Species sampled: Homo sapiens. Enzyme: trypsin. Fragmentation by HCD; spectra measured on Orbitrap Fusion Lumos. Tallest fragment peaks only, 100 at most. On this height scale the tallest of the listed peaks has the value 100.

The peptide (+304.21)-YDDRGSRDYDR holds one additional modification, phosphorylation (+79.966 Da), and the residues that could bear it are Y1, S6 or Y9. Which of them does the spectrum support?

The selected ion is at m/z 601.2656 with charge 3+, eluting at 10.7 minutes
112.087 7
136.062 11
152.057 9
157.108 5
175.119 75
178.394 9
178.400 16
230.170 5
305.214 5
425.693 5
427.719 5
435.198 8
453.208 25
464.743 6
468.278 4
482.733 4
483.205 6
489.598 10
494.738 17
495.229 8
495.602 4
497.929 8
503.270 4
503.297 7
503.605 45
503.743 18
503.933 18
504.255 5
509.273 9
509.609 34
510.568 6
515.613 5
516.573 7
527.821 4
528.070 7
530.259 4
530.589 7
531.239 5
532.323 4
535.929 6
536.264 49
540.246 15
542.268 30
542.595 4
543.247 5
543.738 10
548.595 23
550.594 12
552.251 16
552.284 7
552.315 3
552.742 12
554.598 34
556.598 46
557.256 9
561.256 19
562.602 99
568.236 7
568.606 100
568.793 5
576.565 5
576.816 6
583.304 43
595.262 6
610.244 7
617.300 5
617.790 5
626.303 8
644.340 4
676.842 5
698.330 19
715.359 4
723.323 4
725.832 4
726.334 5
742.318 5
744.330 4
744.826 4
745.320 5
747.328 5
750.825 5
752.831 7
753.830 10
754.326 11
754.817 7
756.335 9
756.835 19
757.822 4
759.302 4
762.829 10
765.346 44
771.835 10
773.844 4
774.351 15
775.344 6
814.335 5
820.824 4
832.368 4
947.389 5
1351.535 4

The ion evidence from y3+ at 453.208 and y4+ at 568.236 matches a modified S6 and not a modification on Y9. It is S6, and not Y1, that fits b2+ at 583.304, y9++ at 610.244 and b3+ at 698.330. Assigned site S6: (+304.21)-YDDRGS(+79.97)RDYDR.

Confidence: high, 99%
Fragment annotation:
112.09 Imm-R-NH3
157.11 y1-H2O+
175.12 y1+
305.21 tag ion
425.69 y7-H3PO4++
427.72 b4++
435.20 y3-H2O+
453.21 y3+
468.28 b1+
503.74 y8-H3PO4++
561.26 y9-H3PO4++
568.24 y4+
568.61 prec-H3PO4+++
568.79 b7-H3PO4++
583.30 b2+
595.26 prec-H2O+++
610.24 y9++
626.30 b8-H3PO4++
698.33 b3+
765.35 b10-H3PO4++
814.34 b10++